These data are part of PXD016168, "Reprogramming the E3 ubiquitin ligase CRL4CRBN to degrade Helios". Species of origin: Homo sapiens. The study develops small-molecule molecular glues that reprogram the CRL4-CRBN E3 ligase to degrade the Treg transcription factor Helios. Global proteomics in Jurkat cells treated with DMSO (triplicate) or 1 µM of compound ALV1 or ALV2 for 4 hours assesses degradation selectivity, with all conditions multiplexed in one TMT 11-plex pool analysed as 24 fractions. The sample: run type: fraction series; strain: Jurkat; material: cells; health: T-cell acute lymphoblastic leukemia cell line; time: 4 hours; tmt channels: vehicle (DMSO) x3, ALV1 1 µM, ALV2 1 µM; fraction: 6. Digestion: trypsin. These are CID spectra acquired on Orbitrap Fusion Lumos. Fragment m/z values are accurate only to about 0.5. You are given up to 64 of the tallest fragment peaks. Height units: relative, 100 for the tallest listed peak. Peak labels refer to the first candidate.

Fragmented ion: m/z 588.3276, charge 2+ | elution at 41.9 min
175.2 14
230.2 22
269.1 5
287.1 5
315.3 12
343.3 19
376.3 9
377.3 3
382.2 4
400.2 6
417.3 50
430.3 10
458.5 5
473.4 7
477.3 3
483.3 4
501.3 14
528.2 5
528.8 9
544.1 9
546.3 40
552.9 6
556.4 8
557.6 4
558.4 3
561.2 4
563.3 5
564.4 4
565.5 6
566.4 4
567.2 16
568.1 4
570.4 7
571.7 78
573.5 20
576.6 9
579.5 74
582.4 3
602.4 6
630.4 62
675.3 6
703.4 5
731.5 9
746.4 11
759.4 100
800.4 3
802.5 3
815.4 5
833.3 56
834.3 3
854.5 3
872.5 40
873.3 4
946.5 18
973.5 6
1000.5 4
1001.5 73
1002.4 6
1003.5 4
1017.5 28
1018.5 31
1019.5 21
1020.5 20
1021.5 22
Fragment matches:
y1 175.2
y3 417.3
y4 546.3
y5 675.3
y6 746.4
y7 833.3
b1 343.3
b2 430.3
b3 501.3
b4 630.4
b5 759.4
b6 872.5
b7 1001.5
y2-NH3 287.1
y3-NH3 400.2
y7-H2O 815.4
b3-H2O 483.3
b6-H2O 854.5
a1 315.3
a3 473.4
a4 602.4
a5 731.5
a7 973.5
precursor-H2O++ 579.5
y7 isotope 834.3
b6 isotope 873.3
b7 isotope 1002.4
Top candidate: [+229.1629]-LSAEELER (confidence 0.99)
PTMs: a TMT 6/10/11-plex tag on the N-terminus; Elemental formula: C47[13C]4H87N12[15N]O18; Calculated mass: 1174.6397 Da; Explained intensity: 61%; Cleavages seen: 7 of 7; Neutral mass: 1174.641 Da; Order not fixed by the main ion series: none